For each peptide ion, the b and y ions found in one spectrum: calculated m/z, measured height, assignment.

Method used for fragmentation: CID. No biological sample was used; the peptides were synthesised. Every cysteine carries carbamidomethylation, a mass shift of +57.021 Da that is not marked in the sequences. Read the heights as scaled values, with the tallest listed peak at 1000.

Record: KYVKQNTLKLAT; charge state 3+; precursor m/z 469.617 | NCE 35
191.103,22 [y2]
196.121,1 [b3^2]
260.168,1 [b4^2]
273.186,1 [y5^2]
292.166,20 [b2]
304.187,12 [y3]
323.710,9 [y6^2]
324.197,9 [b5^2]
381.219,15 [b6^2]
391.234,63 [b3]
432.282,80 [y4]
444.761,31 [y8^2]
488.285,16 [b8^2]
508.809,103 [y9^2]
519.329,63 [b4]
545.366,180 [y5]
552.332,62 [b9^2]
558.343,385 [y10^2]
608.874,194 [b10^2]
639.874,1000 [y11^2]
644.393,231 [b11^2]
646.413,44 [y6]
647.388,29 [b5]
760.456,35 [y7]
761.430,13 [b6]
862.478,2 [b7]
888.515,13 [y8]
975.562,26 [b8]
1016.610,6 [y9]
1103.657,1 [b9]

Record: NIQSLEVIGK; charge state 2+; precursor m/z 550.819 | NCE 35
204.134,104 [y2]
228.134,195 [b2]
273.168,1 [y5^2]
317.218,78 [y3]
356.193,99 [b3]
373.226,1 [y7^2]
416.287,68 [y4]
437.256,96 [y8^2]
443.225,45 [b4]
493.798,102 [y9^2]
545.329,47 [y5]
556.309,4 [b5]
658.413,84 [y6]
685.352,41 [b6]
745.445,389 [y7]
784.420,61 [b7]
873.504,1000 [y8]
897.504,180 [b8]
954.525,16 [b9]
986.588,2 [y9]

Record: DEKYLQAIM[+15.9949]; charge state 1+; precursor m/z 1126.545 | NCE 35
350.174,5 [y3]
373.172,10 [b3]
478.233,41 [y4]
536.235,45 [b4]
591.317,47 [y5]
649.319,119 [b5]
754.380,38 [y6]
777.378,214 [b6]
848.415,329 [b7]
882.475,96 [y7]
961.499,1000 [b8]
1011.518,226 [y8]

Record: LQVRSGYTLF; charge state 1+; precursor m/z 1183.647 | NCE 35
341.218,11 [b3]
497.319,304 [b4]
584.352,133 [b5]
600.303,4 [y5]
641.373,64 [b6]
687.335,22 [y6]
804.436,103 [b7]
843.436,182 [y7]
905.484,286 [b8]
942.504,284 [y8]
1018.568,1000 [b9]
1070.563,70 [y9]

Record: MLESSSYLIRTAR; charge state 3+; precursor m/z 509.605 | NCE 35
174.106,1 [y3^2]
175.119,6 [y1]
245.132,135 [b2]
246.156,21 [y2]
252.156,2 [y4^2]
308.698,7 [y5^2]
347.204,4 [y3]
365.240,9 [y6^2]
374.174,43 [b3]
446.772,20 [y7^2]
461.206,88 [b4]
490.288,71 [y8^2]
533.804,82 [y9^2]
548.238,6 [b5]
577.320,227 [y10^2]
616.389,4 [y5]
635.271,5 [b6]
641.329,12 [b11^2]
641.841,1000 [y11^2]
698.383,380 [y12^2]
729.473,1 [y6]
798.334,1 [b7]
892.536,1 [y7]
911.418,1 [b8]
979.568,1 [y8]
1024.502,1 [b9]
1066.600,1 [y9]
1153.632,1 [y10]

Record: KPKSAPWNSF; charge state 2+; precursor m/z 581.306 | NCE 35
166.086,20 [y1]
226.155,197 [b2]
253.118,179 [y2]
305.190,1 [b6^2]
354.250,68 [b3]
367.161,73 [y3]
398.229,91 [b7^2]
441.282,50 [b4]
455.251,381 [b8^2]
498.767,1000 [b9^2]
512.319,423 [b5]
517.259,102 [y9^2]
553.241,22 [y4]
609.372,56 [b6]
650.293,447 [y5]
721.330,68 [y6]
795.451,335 [b7]
808.362,50 [y7]
909.494,253 [b8]
936.457,248 [y8]
996.526,29 [b9]
1033.510,231 [y9]

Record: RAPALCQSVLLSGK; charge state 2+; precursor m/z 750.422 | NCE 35
228.146,29 [b2]
291.166,398 [y3]
325.198,14 [b3]
396.235,62 [b4]
399.208,15 [b7^2]
404.250,358 [y4]
442.724,90 [b8^2]
492.258,163 [b9^2]
509.319,142 [b5]
517.334,355 [y5]
548.800,405 [b10^2]
588.326,1 [y11^2]
605.342,230 [b11^2]
616.403,92 [y6]
636.853,44 [y12^2]
669.350,136 [b6]
672.371,38 [y13^2]
677.369,43 [b13^2]
703.435,95 [y7]
797.409,144 [b7]
831.493,55 [y8]
884.441,157 [b8]
983.509,760 [b9]
991.524,80 [y9]
1096.593,961 [b10]
1104.608,41 [y10]
1175.645,17 [y11]
1209.677,1000 [b11]
1272.698,104 [y12]
1296.709,430 [b12]
1343.735,95 [y13]
1353.731,224 [b13]

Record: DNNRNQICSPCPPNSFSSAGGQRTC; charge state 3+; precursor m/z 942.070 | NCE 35
280.096,2 [y2]
307.636,3 [b5^2]
311.142,2 [y5^2]
344.120,2 [b3]
428.207,4 [b7^2]
436.197,25 [y3]
462.204,1 [y9^2]
500.221,18 [b4]
508.222,4 [b8^2]
551.738,6 [b9^2]
564.256,10 [y4]
579.254,4 [y11^2]
600.265,12 [b10^2]
614.264,17 [b5]
621.277,33 [y5]
636.275,6 [y12^2]
678.299,113 [y6]
680.280,68 [b11^2]
684.802,12 [y13^2]
728.806,16 [b12^2]
733.328,1000 [y14^2]
742.323,58 [b6]
749.336,55 [y7]
777.333,15 [b13^2]
813.343,34 [y15^2]
834.354,81 [b14^2]
836.368,94 [y8]
855.407,212 [b7]
861.870,430 [y16^2]
877.870,113 [b15^2]
905.386,418 [y17^2]
923.400,144 [y9]
951.404,19 [b16^2]
985.401,204 [y18^2]
994.921,56 [b17^2]
1015.437,170 [b8]
1038.437,35 [b18^2]
1041.943,68 [y19^2]
1070.468,51 [y10]
1073.955,70 [b19^2]
1102.466,191 [b20^2]
1102.469,191 [b9]
1105.972,21 [y20^2]
1157.500,55 [y11]
1162.994,12 [y21^2]
1195.006,32 [b22^2]
1199.522,8 [b10]
1241.044,20 [y22^2]
1271.543,12 [y12]
1273.056,27 [b23^2]
1298.066,6 [y23^2]
1323.580,63 [b24^2]
1359.553,261 [b11]
1368.596,30 [y13]
1456.606,5 [b12]
1465.649,96 [y14]
1553.658,1 [b13]
1625.679,8 [y15]
1722.732,8 [y16]
1754.733,1 [b15]
1809.764,3 [y17]

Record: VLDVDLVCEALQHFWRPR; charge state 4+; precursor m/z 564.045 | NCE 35
175.119,7 [y1]
205.456,2 [y4^3]
213.160,514 [b2]
254.478,3 [y5^3]
272.172,7 [y2]
300.165,8 [y6^3]
328.187,183 [b3]
380.546,9 [y8^3]
381.214,25 [y5^2]
404.225,28 [y9^3]
427.255,54 [b4]
428.273,24 [y3]
447.239,8 [y10^3]
449.743,91 [y6^2]
500.582,277 [y11^3]
513.773,44 [y7^2]
533.605,127 [y12^3]
542.282,147 [b5]
570.315,73 [y8^2]
571.300,101 [y13^3]
605.833,151 [y9^2]
614.352,9 [y4]
655.366,119 [b6]
661.337,22 [b16^3]
670.355,133 [y10^2]
693.688,17 [b17^3]
746.877,12 [b13^2]
750.370,1000 [y11^2]
754.435,62 [b7]
761.421,14 [y5]
799.904,526 [y12^2]
820.411,1 [b14^2]
856.446,225 [y13^2]
898.479,3 [y6]
913.960,992 [y14^2]
914.465,992 [b8]
963.494,66 [y15^2]
991.501,1 [b16^2]
1021.007,22 [y16^2]
1026.538,2 [y7]
1040.028,1 [b17^2]
1043.508,9 [b9]
1114.545,5 [b10]
1355.688,1 [b12]